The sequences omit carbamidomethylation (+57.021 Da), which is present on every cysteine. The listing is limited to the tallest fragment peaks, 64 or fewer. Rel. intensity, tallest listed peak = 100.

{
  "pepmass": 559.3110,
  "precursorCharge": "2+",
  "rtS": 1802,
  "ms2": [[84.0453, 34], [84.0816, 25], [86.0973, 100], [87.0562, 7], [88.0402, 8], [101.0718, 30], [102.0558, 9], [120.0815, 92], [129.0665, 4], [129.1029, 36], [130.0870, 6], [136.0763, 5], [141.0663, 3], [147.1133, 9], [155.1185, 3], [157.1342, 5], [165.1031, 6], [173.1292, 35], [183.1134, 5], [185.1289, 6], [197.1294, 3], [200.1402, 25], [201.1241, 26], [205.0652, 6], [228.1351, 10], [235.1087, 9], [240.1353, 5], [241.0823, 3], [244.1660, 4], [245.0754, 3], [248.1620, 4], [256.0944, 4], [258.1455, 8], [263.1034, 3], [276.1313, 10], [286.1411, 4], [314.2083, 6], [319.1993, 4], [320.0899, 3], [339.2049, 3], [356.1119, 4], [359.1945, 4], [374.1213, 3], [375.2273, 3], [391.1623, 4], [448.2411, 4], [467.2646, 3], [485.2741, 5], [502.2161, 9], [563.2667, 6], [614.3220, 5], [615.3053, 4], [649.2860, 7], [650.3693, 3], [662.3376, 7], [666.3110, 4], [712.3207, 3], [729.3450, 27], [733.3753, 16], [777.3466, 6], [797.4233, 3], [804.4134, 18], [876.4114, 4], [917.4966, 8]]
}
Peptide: SLLAAVDEATK
Estimated confidence: almost certain
Competing matches: none found
PTMs: none | Monoisotopic mass: 1116.6027 Da | Explained intensity: 51% | Backbone bonds with an ion: 9 of 10 | Stretches of unproven order: S1-L2
Ion assignments: imm(L/I) (86.10) | y_1-H2O+ (129.10) | a_2+ (173.13) | imm(E-H2O) (84.05) | b_2+ (201.12) | imm(K-NH3) (84.08) | y_8+ (804.41) | y_7+ (733.38) | y_1+ (147.11) | imm(E) (102.06) | y_9+ (917.50) | imm(D) (88.04) | y_6+ (662.34) | b_3+ (314.21) | y_5+ (563.27) | y_1-NH3+ (130.09) | b_2-H2O+ (183.11) | y_4+ (448.24) | y_3+ (319.20) | y_2+ (248.16) | int(AVD) (286.14)

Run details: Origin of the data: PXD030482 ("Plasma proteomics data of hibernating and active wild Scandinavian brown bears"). The sample under study is from Ursus arctos arctos. Experimental condition: material: blood plasma (EDTA); extract: 50K MWCO filter permeate. The proteins underwent trypsin digestion. Spectra were recorded on Q Exactive HF using HCD fragmentation.